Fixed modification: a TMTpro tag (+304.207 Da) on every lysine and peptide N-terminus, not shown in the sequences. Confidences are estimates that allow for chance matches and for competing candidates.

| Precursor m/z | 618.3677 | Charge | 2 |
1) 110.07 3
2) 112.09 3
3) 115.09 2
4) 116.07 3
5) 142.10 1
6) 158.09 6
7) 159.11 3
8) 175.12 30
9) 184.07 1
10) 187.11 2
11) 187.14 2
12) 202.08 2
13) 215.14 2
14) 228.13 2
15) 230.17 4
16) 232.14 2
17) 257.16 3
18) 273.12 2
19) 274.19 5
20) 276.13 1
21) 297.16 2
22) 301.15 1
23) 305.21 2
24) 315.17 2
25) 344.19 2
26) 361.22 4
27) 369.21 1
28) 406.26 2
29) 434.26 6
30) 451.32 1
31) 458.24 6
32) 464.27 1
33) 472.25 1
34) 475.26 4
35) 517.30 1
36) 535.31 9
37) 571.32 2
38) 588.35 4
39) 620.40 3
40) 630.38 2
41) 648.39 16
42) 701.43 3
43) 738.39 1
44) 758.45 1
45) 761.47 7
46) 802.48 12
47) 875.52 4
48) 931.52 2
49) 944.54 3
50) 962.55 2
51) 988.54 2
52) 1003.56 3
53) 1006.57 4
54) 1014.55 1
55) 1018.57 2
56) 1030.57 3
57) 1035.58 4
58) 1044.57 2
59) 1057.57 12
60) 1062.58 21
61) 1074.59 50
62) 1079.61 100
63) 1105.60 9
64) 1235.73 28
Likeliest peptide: ETILNSVR
Match confidence: 0.99
Lower-ranked matches: none close
Mods: only the fixed ones | Calculated mass: 1234.7206 Da | Error: +0.2 ppm | Matched intensity: 40% | From protein: Ribosome-releasing factor 2, mitochondrial (GFM2, Q969S9) | Species: Homo sapiens | Residues whose order the peaks leave open: none
Peak assignments:
1) 110.07 3 [?]
2) 112.09 3 [Imm-R-NH3]
3) 115.09 2 [?]
4) 116.07 3 [?]
5) 142.10 1 [?]
6) 158.09 6 [y1-NH3]
7) 159.11 3 [?]
8) 175.12 30 [y1]
9) 184.07 1 [?]
10) 187.11 2 [?]
11) 187.14 2 [?]
12) 202.08 2 [?]
13) 215.14 2 [?]
14) 228.13 2 [?]
15) 230.17 4 [?]
16) 232.14 2 [?]
17) 257.16 3 [y2-NH3]
18) 273.12 2 [?]
19) 274.19 5 [y2]
20) 276.13 1 [?]
21) 297.16 2 [int LNS-H2O]
22) 301.15 1 [int NSV]
23) 305.21 2 [cleaved tag]
24) 315.17 2 [int LNS]
25) 344.19 2 [y3-NH3]
26) 361.22 4 [y3]
27) 369.21 1 [?]
28) 406.26 2 [a1]
29) 434.26 6 [b1]
30) 451.32 1 [?]
31) 458.24 6 [y4-NH3]
32) 464.27 1 [?]
33) 472.25 1 [?]
34) 475.26 4 [y4]
35) 517.30 1 [b2-H2O]
36) 535.31 9 [b2]
37) 571.32 2 [y5-NH3]
38) 588.35 4 [y5]
39) 620.40 3 [a3]
40) 630.38 2 [b3-H2O]
41) 648.39 16 [b3]
42) 701.43 3 [y6]
43) 738.39 1 [?]
44) 758.45 1 [?]
45) 761.47 7 [b4]
46) 802.48 12 [y7]
47) 875.52 4 [b5]
48) 931.52 2 [?]
49) 944.54 3 [b6-H2O]
50) 962.55 2 [b6]
51) 988.54 2 [?]
52) 1003.56 3 [?]
53) 1006.57 4 [?]
54) 1014.55 1 [?]
55) 1018.57 2 [?]
56) 1030.57 3 [?]
57) 1035.58 4 [?]
58) 1044.57 2 [?]
59) 1057.57 12 [?]
60) 1062.58 21 [?]
61) 1074.59 50 [?]
62) 1079.61 100 [?]
63) 1105.60 9 [?]
64) 1235.73 28 [precursor]

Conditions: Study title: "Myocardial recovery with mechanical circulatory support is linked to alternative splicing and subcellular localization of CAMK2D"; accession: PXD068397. The sample was obtained from Homo sapiens. The protease used was trypsin. Measurements were performed with Q Exactive HF-X as the instrument. The software merged each recognised isotope cluster into one peak at charge 1.